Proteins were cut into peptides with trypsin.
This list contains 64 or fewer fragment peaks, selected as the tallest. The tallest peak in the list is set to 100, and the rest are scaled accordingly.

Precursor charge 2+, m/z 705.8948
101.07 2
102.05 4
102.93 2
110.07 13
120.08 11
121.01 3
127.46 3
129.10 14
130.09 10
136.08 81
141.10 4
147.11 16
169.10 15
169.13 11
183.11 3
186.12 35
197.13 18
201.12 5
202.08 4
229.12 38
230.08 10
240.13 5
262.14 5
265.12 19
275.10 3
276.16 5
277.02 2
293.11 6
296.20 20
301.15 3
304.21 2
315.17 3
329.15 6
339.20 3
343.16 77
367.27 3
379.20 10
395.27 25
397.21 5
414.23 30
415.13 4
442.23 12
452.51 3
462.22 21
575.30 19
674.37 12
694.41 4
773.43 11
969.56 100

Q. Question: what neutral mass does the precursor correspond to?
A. Computed: 1409.775 Da. Method: (m/z − 1.00728) × 2.

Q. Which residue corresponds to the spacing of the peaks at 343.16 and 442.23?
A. Gap 99.07: valine (V), residue mass 99.07.

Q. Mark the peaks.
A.
mz,ion
147.11,y1
276.16,y2
462.22,y4
575.30,y5
674.37,y6
773.43,y7
969.56,y9
229.12,b2
343.16,b3
442.23,b4
129.10,y1-H2O
130.09,y1-NH3
201.12,a2
315.17,a3
414.23,a4
169.13,int. VP-CO
197.13,int. VP
230.08,int. DN
296.20,int. VPV
329.15,int. DNV
395.27,int. VPVV
102.05,imm(E)

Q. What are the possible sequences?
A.
1. IDNVPVVVIGEEK, probability 0.99

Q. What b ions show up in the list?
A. b2, b3 and b4.

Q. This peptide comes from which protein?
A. Acetyl-coenzyme A carboxylase carboxyl transferase subunit alpha (accA, O25283, Helicobacter pylori), residues 98 to 110.